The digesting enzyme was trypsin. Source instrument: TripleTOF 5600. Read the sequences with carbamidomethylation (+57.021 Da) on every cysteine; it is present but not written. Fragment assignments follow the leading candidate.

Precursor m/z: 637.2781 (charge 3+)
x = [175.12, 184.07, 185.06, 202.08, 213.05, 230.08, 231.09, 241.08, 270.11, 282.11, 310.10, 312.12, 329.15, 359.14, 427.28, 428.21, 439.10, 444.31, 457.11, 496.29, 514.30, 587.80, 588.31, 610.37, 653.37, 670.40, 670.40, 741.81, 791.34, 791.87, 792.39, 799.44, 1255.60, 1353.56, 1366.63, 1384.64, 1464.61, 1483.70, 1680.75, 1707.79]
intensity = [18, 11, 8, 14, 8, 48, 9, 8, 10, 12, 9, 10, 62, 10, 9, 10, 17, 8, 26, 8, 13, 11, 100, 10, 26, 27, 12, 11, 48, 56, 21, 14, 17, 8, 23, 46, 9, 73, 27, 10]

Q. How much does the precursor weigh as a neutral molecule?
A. 1908.812 Da = 3 × (m/z − 1.00728).

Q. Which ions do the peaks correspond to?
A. 175.12 [y1 +R], 444.31 [y3 +IR], 670.40 [y5 +PE], 799.44 [y6 +E], 1353.56 [y10], 741.81 [y11 2+ +E], 791.34 [y12 2+ +V], 1680.75 [y13 +V], 230.08 [b2 +ND], 329.15 [b3 +V], 428.21 [b4 +V], 427.28 [y3-NH3], 653.37 [y5-NH3], 1255.60 [y10-H3PO4], 1384.64 [y11-H3PO4], 1483.70 [y12-H3PO4], 213.05 [b2-NH3], 312.12 [b3-NH3], 202.08 [a2], 496.29 [internal PEIR]

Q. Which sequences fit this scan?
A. NDVVES[Phospho]EEEEPEIRR, probability 99%

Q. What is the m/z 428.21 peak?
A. That's b4 at m/z 428.21, in other words the first 4 residues (NDVV), charge 1+.

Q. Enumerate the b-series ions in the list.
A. b2, b3 and b4.

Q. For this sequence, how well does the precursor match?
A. The error is +1.2 ppm relative to the theoretical m/z of 637.2774.

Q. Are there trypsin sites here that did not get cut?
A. The count is 1, after R14.